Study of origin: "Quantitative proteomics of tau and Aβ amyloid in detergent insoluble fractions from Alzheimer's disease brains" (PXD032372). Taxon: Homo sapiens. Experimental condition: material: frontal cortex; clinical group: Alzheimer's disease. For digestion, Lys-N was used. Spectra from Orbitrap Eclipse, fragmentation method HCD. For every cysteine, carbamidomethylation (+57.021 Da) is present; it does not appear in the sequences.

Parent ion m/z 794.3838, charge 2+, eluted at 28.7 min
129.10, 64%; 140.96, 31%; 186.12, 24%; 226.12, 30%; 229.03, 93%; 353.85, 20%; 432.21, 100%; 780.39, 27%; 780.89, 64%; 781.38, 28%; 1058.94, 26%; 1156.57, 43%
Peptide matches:
  KSNPSAVAGNETPGAST 0.60
Neutral mass: 1586.753 Da
Assignments: PGA internal (226.12) | y5 (432.21) | b12 (1156.57)